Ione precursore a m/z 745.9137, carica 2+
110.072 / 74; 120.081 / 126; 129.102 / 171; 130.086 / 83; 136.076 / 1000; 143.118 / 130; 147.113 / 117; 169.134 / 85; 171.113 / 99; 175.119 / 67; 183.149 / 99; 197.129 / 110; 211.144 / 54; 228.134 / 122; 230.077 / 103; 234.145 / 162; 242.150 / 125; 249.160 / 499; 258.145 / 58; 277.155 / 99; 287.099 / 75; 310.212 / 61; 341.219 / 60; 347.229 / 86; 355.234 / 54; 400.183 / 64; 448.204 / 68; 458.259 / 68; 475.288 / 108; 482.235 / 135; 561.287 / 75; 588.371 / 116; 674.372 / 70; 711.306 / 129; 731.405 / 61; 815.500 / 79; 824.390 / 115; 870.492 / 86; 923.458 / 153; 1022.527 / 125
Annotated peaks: 147.113 is y1, 234.145 is y2, 347.229 is y3, 475.288 is y4, 588.371 is y5, 815.500 is y7, 277.155 is b2, 129.102 is y1-18, 130.086 is y1-17, 458.259 is y4-17, 249.160 is a2, 228.134 is int. LN, 230.077 is int. ND, 242.150 is int. IQ, 287.099 is int. NDG, 341.219 is int. LNI, 355.234 is int. IIQ, 400.183 is int. LNDG, 136.076 is imm Y
Peptide call: YLNDGLNIIQISK
Posterior probability: 0.99
Calculated mass: 1489.8140 Da | Precursor mass error: -0.8 ppm | Cleavages seen: 7 of 12 | Neutral mass: 1489.813 Da | Residues the ladder does not order: Y1-L2, N3-L6, N7-I8
Probable co-eluting peptide: GIEGLVVIGGDGSYR, charge 2, m/z 746.39; its peaks: 171.113 is b2, 175.119 is y1, 482.235 is y4, 711.306 is y7, 824.390 is y8, 923.458 is y9, 1022.527 is y10

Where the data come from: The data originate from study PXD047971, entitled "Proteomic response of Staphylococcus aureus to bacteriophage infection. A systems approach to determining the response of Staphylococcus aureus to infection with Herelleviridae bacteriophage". The sample under study is from Staphylococcus aureus. Recorded for this sample: strain: SA191REV (sequence type 239); material: cells; medium: LB. Enzyme: trypsin. MS instrument: Q Exactive HF.